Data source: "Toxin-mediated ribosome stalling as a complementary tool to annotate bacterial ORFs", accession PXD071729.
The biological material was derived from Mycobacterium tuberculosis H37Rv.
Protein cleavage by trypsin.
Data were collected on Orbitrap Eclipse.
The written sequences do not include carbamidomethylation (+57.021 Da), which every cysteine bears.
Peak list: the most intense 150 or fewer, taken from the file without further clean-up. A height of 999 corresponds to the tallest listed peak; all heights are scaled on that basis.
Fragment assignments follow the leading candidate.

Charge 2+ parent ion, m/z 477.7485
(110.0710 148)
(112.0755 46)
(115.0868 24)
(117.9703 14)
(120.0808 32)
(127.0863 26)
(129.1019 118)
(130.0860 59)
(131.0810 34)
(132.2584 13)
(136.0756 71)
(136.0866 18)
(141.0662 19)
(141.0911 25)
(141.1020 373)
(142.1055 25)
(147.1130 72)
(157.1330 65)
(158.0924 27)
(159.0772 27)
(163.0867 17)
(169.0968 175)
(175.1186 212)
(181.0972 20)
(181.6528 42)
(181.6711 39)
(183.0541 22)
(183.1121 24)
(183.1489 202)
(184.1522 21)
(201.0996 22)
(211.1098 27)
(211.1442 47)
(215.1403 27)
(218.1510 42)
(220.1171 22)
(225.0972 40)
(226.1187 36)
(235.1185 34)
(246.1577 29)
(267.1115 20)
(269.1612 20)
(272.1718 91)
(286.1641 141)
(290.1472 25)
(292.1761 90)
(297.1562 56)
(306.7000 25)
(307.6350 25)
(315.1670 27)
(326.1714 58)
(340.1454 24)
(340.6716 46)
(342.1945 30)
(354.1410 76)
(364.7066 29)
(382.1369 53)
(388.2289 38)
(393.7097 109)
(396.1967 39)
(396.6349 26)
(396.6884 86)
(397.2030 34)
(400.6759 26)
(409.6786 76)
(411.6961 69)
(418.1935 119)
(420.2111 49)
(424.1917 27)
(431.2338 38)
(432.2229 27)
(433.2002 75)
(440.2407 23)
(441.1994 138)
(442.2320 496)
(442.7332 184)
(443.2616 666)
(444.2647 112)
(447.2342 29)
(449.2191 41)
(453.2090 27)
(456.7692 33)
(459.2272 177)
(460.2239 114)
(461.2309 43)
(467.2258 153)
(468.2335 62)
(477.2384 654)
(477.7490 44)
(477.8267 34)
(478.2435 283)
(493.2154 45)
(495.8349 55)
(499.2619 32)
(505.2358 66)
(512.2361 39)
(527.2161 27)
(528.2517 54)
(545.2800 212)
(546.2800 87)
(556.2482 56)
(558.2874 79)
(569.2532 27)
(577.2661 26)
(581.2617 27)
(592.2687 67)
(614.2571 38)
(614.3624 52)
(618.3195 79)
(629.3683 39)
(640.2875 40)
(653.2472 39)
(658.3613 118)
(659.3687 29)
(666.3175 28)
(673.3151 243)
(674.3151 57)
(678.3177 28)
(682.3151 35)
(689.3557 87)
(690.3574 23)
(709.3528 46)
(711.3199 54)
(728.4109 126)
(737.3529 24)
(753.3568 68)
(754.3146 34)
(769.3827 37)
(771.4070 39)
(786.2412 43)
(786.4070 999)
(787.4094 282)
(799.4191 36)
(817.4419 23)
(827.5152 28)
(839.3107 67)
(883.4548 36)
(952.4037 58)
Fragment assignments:
147.1130,y1 +K
218.1510,y2 +A
443.2616,y5 +PGA
558.2874,y6 +D
673.3151,y7 +D
786.4070,y8 +L
393.7097,y8^2
883.4548,y9 +P
442.2320,y9^2
169.0968,b2 +AP
512.2361,b5 +LDD
666.3175,b7 +PG
737.3529,b8 +A
129.1019,y1-H2O
130.0860,y1-NH3
769.3827,y8-NH3
141.1020,a2
709.3528,a8
477.7490,precursor^2
226.1187,int(PGA)
297.1562,int(PGAA)
326.1714,int(PLD)
441.1994,int(PLDD)
142.1055,a2 M+1
442.7332,y9^2 M+1
444.2647,y5 M+1
674.3151,y7 M+1
787.4094,y8 M+1
Match: APLDDPGAAK
Reliability: 0.99
Next best: nothing close
Theoretical neutral mass: 953.4818 Da
From protein: Probable transcriptional regulatory protein (Rv2884, I6X5M3)
Species: Mycobacterium tuberculosis
Precursor neutral mass: 953.482 Da
Order not fixed by the main ion series: P6-G7
Probable co-eluting peptide: HSEIM(ox)GTINQQR, charge 3, m/z 477.23; its peaks: y1 175.1186, b2 225.0972, b3 354.1410, y3 431.2338, b4 467.2258, y4 545.2800, y5 658.3613